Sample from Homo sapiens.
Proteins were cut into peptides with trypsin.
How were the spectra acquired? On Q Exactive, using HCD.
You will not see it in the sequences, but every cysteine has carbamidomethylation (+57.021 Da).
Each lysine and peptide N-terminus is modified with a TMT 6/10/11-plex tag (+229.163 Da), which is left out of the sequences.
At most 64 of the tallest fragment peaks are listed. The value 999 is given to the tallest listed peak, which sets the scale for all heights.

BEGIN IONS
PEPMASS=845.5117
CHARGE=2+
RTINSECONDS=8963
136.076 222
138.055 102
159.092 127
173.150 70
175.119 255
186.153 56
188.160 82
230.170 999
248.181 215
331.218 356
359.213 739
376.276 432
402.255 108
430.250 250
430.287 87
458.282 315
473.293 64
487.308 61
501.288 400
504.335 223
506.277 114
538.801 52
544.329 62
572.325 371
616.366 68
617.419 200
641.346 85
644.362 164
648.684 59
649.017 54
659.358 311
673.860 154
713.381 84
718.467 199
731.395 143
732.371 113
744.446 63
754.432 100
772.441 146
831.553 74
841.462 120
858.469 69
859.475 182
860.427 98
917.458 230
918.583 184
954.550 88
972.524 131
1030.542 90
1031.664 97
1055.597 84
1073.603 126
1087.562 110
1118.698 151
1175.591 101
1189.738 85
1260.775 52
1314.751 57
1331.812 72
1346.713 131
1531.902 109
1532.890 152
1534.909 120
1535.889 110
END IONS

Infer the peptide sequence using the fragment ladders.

Since the precursor at m/z 845.5117 has charge 2+, its neutral mass is 1689.009 Da.

y series | from C-terminus | start H2O + H+ (19.018):
y1 376.276: +357.258 = K(+229.16)
y2 504.335: +128.059 = Q
y3 617.419: +113.084 = L/I
y4 718.467: +101.048 = T
y5 831.553: +113.086 = L/I
y6 918.583: +87.030 = S
y7 1031.664: +113.081 = L/I
y8 1118.698: +87.034 = S
y9 1189.738: +71.040 = A
y10 1260.775: +71.037 = A
y11 1331.812: +71.037 = A
Remainder from the last y ion to MH+: 358.20 = E with the terminal +229.16

With a proton (1.007) as the starting point, the b ladder from the N-terminus reads:
b1 359.213: +358.206 = E with the terminal +229.16
b2 430.250: +71.037 = A
b3 501.288: +71.038 = A
b4 572.325: +71.037 = A
b5 659.358: +87.033 = S
b6 772.441: +113.083 = L/I
b7 859.475: +87.034 = S
b9 1073.603: +214.128 = a mass that would fit L/I + T
b11 1314.751: +241.148 = a mass that would fit L/I + Q
MH+ - H2O - last b ion: 357.25 = K(+229.16)

We match the spectrum to EAAASLSLTLQK, calculated mass 1689.008 Da. The ladders do not distinguish L from I.

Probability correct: 99%
Peak identities:
mz,ion
230.170,cleaved tag
331.218,a1+
359.213,b1+
376.276,y1+
402.255,a2+
430.250,b2+
473.293,a3+
487.308,y2-NH3+
501.288,b3+
504.335,y2+
544.329,a4+
572.325,b4+
617.419,y3+
641.346,b5-H2O+
659.358,b5+
718.467,y4+
744.446,a6+
754.432,b6-H2O+
772.441,b6+
831.553,y5+
841.462,b7-H2O+
859.475,b7+
918.583,y6+
954.550,b8-H2O+
1031.664,y7+
1055.597,b9-H2O+
1073.603,b9+
1118.698,y8+
1189.738,y9+
1260.775,y10+
1314.751,b11+
1331.812,y11+